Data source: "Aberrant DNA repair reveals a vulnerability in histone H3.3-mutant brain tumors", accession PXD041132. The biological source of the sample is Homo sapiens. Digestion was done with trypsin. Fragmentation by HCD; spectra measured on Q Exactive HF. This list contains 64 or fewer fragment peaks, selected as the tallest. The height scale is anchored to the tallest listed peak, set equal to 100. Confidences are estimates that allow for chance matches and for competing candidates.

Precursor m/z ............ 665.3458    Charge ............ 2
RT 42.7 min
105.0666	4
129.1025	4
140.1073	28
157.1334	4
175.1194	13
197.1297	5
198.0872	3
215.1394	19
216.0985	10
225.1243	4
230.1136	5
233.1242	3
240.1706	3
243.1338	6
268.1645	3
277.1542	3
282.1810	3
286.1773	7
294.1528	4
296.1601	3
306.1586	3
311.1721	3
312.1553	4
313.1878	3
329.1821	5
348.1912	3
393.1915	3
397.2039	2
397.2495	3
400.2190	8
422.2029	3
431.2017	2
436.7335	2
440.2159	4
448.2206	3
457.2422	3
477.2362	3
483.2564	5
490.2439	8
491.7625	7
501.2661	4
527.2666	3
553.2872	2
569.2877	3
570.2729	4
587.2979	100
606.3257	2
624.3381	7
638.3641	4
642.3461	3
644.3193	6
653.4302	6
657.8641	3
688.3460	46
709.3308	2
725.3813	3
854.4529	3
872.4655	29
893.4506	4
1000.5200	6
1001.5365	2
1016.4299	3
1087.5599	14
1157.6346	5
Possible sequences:
#1 ELSQK(+56.03)TPPSMR (prob. 0.90)
Elemental formula: C56H96N16O19S | Monoisotopic mass: 1328.6758 Da | Precursor mass error: +0.9 ppm | Share of listed intensity explained: 73%
What each peak is: y1 at 175.1194; int SQ-H2O at 198.0872; a2 at 215.1394; int SQ at 216.0985; b2-H2O at 225.1243; b2 at 243.1338; int K(+56.03)T-H2O at 268.1645; int K(+56.03)T at 286.1773; y5^2+ at 294.1528; int TPP at 296.1601; y2 at 306.1586; int LSQ-H2O at 311.1721; b3-H2O at 312.1553; int QK(+56.03) at 313.1878; int LSQ at 329.1821; y3 at 393.1915; int SQK(+56.03) at 400.2190; y7^2+ at 436.7335; b4-H2O at 440.2159; y4 at 490.2439; y8-H2O^2+ at 491.7625; int SQK(+56.03)T at 501.2661; y5-H2O at 569.2877; y5-NH3 at 570.2729; y5 at 587.2979; b5-H2O at 624.3381; b5 at 642.3461; y6 at 688.3460; b6-H2O at 725.3813; y7-H2O at 854.4529; y7 at 872.4655; y8 at 1000.5200; y9 at 1087.5599